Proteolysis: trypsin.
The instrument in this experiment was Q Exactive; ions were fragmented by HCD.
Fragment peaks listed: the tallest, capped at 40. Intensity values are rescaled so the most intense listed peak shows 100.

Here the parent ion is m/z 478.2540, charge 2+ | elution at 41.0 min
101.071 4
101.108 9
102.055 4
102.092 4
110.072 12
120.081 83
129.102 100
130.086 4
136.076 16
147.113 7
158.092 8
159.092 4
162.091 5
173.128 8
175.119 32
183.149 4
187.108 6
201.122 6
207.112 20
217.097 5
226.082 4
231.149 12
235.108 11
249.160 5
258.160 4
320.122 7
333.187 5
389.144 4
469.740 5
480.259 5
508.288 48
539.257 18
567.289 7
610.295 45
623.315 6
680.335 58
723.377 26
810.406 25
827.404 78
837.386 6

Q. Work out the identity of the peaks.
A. 175.119 y1 +R, 508.288 y4 +FSV, 623.315 y5 +D, 680.335 y6 +G, 827.404 y7 +F, 158.092 y1-NH3, 258.160 b2-H2O, 101.108 a1, 469.740 precursor-NH3++, 187.108 int. SV, 207.112 int. FS-CO, 217.097 int. FS-H2O, 235.108 int. FS, 320.122 int. FGD, 120.081 imm(F)

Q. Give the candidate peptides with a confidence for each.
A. KFGDFSVR (99%)

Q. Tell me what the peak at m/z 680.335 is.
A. mz=680.335; ion=y6; description=the last 6 residues (GDFSVR), charge 1+